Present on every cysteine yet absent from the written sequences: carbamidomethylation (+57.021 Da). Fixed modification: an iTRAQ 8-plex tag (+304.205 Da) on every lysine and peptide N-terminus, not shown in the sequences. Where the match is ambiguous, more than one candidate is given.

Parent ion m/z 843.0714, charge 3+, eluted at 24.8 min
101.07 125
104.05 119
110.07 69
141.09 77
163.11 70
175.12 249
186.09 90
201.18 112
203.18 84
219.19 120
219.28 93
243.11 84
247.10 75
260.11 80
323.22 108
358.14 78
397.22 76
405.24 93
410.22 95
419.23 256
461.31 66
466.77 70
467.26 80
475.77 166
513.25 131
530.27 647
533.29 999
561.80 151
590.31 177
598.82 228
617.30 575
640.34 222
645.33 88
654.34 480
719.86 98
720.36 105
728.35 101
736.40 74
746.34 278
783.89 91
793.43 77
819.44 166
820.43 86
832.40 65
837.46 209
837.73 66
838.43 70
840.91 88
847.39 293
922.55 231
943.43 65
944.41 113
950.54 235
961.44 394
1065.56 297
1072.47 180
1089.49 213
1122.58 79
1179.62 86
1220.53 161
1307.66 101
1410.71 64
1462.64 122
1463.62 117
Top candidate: RGSMTIN[+0.9840]GGQMQNTESPGSNR [99%]
Modifications: deamidation on N7 | Matched intensity: 82% | Bond coverage: 15 of 20 | Species: Penaeus vannamei | Neutral mass: 2526.192 Da | Residues the ladder does not order: G2-M4, P17-N20
Labelled peaks: 175.12 [y1 +R]; 530.27 [y5]; 617.30 [y6 +S]; 746.34 [y7 +E]; 847.39 [y8 +T]; 961.44 [y9 +N]; 1089.49 [y10 +Q]; 1220.53 [y11 +M]; 1462.64 [y14 +GGQ]; 461.31 [b1 +R]; 736.40 [b4 +GSM]; 837.46 [b5 +T]; 419.23 [b5++]; 950.54 [b6 +I]; 475.77 [b6++]; 1065.56 [b7 +N[+0.9840]]; 533.29 [b7++]; 1122.58 [b8 +G]; 561.80 [b8++]; 1179.62 [b9 +G]; 590.31 [b9++]; 1307.66 [b10 +Q]; 654.34 [b10++]; 719.86 [b11++ +M]; 783.89 [b12++ +Q]; 840.91 [b13++ +N]; 513.25 [y5-NH3]; 943.43 [y9-H2O]; 944.41 [y9-NH3]; 1072.47 [y10-NH3]; 819.44 [b5-H2O]; 820.43 [b5-NH3]; 410.22 [b5-H2O++]; 466.77 [b6-H2O++]; 467.26 [b6-NH3++]; 645.33 [b10-H2O++]; 832.40 [b13-NH3++]; 922.55 [a6]; 186.09 [int GQ]; 243.11 [int QN]; 260.11 [int QM]; 358.14 [int N[+0.9840]GGQ]; 101.07 [imm(Q)]; 104.05 [imm(M)]; 720.36 [b11++ 13C]

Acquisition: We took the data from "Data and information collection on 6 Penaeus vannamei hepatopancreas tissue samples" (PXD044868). The sample originates from Penaeus vannamei. Enzyme: trypsin. Instrument of acquisition: Q Exactive HF.